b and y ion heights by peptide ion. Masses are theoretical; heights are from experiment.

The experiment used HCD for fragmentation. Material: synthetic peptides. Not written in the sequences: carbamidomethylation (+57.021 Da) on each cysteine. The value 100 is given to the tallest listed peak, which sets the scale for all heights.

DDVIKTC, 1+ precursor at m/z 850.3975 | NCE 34
179.048 <11> y1, 231.061 <20> b2, 280.096 <16> y2, 330.130 <100> b3, 408.191 <45> y3, 443.214 <14> b4, 521.275 <7> y4, 620.344 <2> y5,
672.356 <14> b6

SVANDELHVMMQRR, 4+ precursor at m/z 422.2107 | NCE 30
175.119 <20> y1, 187.108 <28> b2, 258.145 <1> b3, 319.834 <9> y7³⁺, 357.529 <5> y8³⁺, 361.183 <7> y5²⁺, 400.543 <2> y9³⁺, 410.718 <22> y6²⁺,
438.885 <7> y10³⁺, 476.899 <5> y11³⁺, 479.247 <63> y7²⁺, 500.578 <4> y12³⁺, 535.789 <59> y8²⁺, 600.310 <53> y9²⁺, 657.824 <100> y10²⁺, 714.845 <44> y11²⁺,
750.364 <5> y12²⁺, 820.428 <3> y6

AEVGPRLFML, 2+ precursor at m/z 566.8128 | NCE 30
132.102 <37> y1, 201.087 <100> b2, 263.142 <32> y2, 300.155 <8> b3, 357.177 <5> b4, 362.211 <4> b7²⁺, 388.728 <4> y6²⁺, 435.745 <4> b8²⁺,
466.773 <10> y8²⁺, 610.331 <7> b6, 723.415 <13> b7, 776.449 <34> y6, 833.470 <90> y7, 870.483 <63> b8, 932.539 <72> y8, 1001.524 <39> b9,
1061.581 <3> y9

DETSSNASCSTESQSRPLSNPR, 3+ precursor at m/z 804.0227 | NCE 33
175.119 <14> y1, 245.077 <38> b2, 272.172 <4> y2, 346.124 <9> b3, 386.215 <3> y3, 463.762 <3> y8²⁺, 571.307 <21> y10²⁺, 635.829 <7> y11²⁺,
683.383 <10> y6, 686.352 <9> y12²⁺, 729.868 <34> y13²⁺, 809.884 <39> y14²⁺, 853.400 <100> y15²⁺, 888.918 <56> y16²⁺, 945.940 <45> y17²⁺, 989.456 <45> y18²⁺,
1032.972 <41> y19²⁺, 1083.496 <17> y20²⁺

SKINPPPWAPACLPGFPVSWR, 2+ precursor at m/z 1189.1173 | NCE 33
216.134 <19> b2, 329.218 <8> b3, 443.261 <9> b4, 540.314 <10> b5, 637.367 <5> b6, 644.352 <20> y5, 870.938 <13> y15²⁺, 919.464 <95> y16²⁺,
920.499 <7> b8, 945.494 <31> y8, 967.990 <73> y17²⁺, 991.536 <9> b9, 1058.578 <8> y9, 1218.609 <7> y10, 1386.699 <100> y12, 1457.736 <22> y13,
1643.815 <6> y14, 1740.868 <22> y15, 1837.921 <33> y16, 1934.973 <15> y17

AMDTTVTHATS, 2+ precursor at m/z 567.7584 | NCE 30
104.052 <8> immonium M, 106.050 <9> y1, 203.085 <56> b2, 207.098 <9> y2, 318.112 <32> b3, 415.194 <27> y4, 419.159 <14> b4, 429.195 <5> b8²⁺,
464.713 <2> b9²⁺, 516.241 <32> y5, 520.207 <3> b5, 615.310 <24> y6, 716.357 <33> y7, 817.405 <33> y8, 857.382 <3> b8, 928.419 <5> b9,
932.432 <100> y9, 1029.467 <5> b10, 1063.472 <5> y10

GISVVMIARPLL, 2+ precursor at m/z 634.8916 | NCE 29
132.102 <14> y1, 171.113 <16> b2, 245.186 <7> y2, 258.145 <15> b3, 342.239 <24> y3, 357.213 <12> b4, 456.282 <6> b5, 498.340 <22> y4,
569.377 <33> y5, 587.322 <6> b6, 682.461 <41> y6, 813.502 <100> y7, 912.570 <78> y8, 927.544 <31> b9, 1011.638 <7> y9, 1098.670 <18> y10

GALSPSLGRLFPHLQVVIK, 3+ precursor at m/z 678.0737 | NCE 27
129.066 <2> b2, 147.113 <5> y1, 242.150 <10> b3, 260.197 <4> y2, 329.182 <13> b4, 359.265 <1> y3, 467.298 <8> y8²⁺, 586.392 <2> y5,
667.372 <2> b13²⁺, 699.476 <2> y6, 703.935 <4> y12²⁺, 760.477 <2> y13²⁺, 787.944 <2> b15²⁺, 803.993 <6> y14²⁺, 836.535 <2> y7, 837.478 <3> b16²⁺,
852.520 <100> y15²⁺, 887.012 <6> b17²⁺, 896.036 <49> y16²⁺, 933.588 <6> y8, 943.554 <3> b18²⁺, 952.578 <10> y17²⁺, 1099.626 <3> b11